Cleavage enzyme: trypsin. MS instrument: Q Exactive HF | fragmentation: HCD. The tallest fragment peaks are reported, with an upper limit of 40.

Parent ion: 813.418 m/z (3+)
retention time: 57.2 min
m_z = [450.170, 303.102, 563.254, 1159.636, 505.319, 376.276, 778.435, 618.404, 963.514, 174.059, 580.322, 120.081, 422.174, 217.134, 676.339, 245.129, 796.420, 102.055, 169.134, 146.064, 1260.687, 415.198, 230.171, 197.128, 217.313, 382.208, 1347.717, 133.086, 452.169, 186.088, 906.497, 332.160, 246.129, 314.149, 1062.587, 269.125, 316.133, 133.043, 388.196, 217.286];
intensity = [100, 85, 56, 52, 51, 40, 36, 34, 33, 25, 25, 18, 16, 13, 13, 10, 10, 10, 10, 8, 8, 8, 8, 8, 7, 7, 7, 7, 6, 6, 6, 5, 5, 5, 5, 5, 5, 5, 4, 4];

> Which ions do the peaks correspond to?
450.17 [b3], 303.10 [b2], 563.25 [b4], 1159.64 [y8], 505.32 [y2], 376.28 [y1], 778.44 [y4], 618.40 [y3], 963.51 [y6], 174.06 [b1], 580.32 [y8^2], 120.08 [immonium F], 422.17 [a3], 217.13 [PF-28 internal], 676.34 [b5], 245.13 [PF internal], 796.42 [y12^2], 102.06 [immonium E], 169.13 [PV-28 internal], 146.06 [a1], 1260.69 [y9], 230.17 [tag ion], 197.13 [PV internal], 382.21 [LGNP internal], 1347.72 [y10], 186.09 [GQ internal], 906.50 [y5], 332.16 [PFS internal], 314.15 [PFS-18 internal], 1062.59 [y7], 269.13 [GNP internal], 133.04 [immonium C(cam)]

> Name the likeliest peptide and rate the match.
* (ac)-MEFLLGNPFSTPVGQC(cam)LEK(tmt) [confident, 99%]

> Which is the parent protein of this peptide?
Target of myb1 like 2 membrane trafficking protein (Tom1l2, A0A8I5ZP70), residues 1 to 19.

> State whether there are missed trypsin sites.
The peptide contains none.